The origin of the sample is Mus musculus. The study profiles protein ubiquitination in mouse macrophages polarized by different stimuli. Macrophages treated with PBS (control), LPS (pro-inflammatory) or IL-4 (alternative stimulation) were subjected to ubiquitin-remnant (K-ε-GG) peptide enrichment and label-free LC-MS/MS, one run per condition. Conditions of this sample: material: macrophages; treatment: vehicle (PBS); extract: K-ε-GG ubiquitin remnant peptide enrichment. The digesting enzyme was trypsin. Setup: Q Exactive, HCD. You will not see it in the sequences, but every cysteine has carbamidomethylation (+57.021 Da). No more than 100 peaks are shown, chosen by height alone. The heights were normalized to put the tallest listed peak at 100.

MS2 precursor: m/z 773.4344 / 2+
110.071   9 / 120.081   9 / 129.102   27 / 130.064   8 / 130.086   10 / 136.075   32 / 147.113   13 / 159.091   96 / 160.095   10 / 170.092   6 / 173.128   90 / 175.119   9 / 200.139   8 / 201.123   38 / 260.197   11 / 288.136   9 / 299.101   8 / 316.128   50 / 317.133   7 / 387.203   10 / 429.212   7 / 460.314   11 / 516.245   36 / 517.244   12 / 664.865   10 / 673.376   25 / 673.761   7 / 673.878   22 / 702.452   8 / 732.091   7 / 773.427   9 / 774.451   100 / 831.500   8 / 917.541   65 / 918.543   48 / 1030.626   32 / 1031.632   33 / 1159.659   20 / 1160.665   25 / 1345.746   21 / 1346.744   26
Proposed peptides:
1. TVWEISQK[GG]TVLK: confident, 99%
Calculated mass: 1544.8562 Da; Precursor error: -1.3 ppm; Share of listed intensity explained: 78%; Protein: Ribonucleoside-diphosphate reductase large subunit (Rrm1, P07742); Neutral mass: 1544.854 Da; Order taken from the database: T1-V2, S6-Q7, T9-V10
Explained peaks: y1-H2O 129.102 | y1-NH3 130.086 | y1 147.113 | immonium W 159.091 | immonium W isotope 160.095 | a2 173.128 | b2 201.123 | y2 260.197 | internal-WE-CO 288.136 | internal-WE 316.128 | internal-WE isotope 317.133 | b3 387.203 | internal-WEI 429.212 | y4 460.314 | b4 516.245 | b4 isotope 517.244 | y10-NH3(2+) 664.865 | y10(2+) 673.376 | y10(2+) isotope 673.878 | y5 702.452 | y7 917.541 | y7 isotope 918.543 | y8 1030.626 | y8 isotope 1031.632 | y9 1159.659 | y9 isotope 1160.665 | y10 1345.746 | y10 isotope 1346.744